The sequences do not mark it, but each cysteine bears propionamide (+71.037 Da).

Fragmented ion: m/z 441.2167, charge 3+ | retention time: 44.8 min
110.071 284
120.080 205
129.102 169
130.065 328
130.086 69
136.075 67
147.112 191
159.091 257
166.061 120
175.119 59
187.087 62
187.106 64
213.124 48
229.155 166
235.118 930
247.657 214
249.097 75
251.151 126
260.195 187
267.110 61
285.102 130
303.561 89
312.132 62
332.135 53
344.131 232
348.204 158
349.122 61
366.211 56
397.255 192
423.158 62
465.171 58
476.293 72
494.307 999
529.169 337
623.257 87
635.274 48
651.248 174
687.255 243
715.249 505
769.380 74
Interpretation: HM[Oxidation]EDWIPHLK - firm
Modified residues: oxidation on M2 | Monoisotopic mass: 1320.6285 Da | Precursor mass error: -0.2 ppm | Share of listed intensity explained: 73% | Bond coverage: 7 of 9 | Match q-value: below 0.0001 | Species: Bos taurus | Order not fixed by the main ion series: H1-M2, E3-D4
Labelled peaks:
110.07 → immonium H
129.10 → y1-H2O
130.09 → y1-NH3
147.11 → y1
159.09 → immonium W
235.12 → int PH
247.66 → y4^2
251.15 → int HL
260.20 → y2
285.10 → b2
348.20 → int IPH
349.12 → b5-H2O^2
397.26 → y3
465.17 → b4-CH4SO
476.29 → y4-H2O
494.31 → y4
529.17 → b4
651.25 → b5-CH4SO
687.26 → a5
715.25 → b5

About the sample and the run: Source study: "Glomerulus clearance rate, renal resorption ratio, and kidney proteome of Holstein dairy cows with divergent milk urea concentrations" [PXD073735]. The sample material stems from Bos taurus. Experimental condition: strain: German Holstein; material: kidney cortex and medulla; medium: total mixed ration, 15% crude protein. Proteins were subjected to digestion with trypsin. Tandem mass spectra were obtained on Q Exactive HF.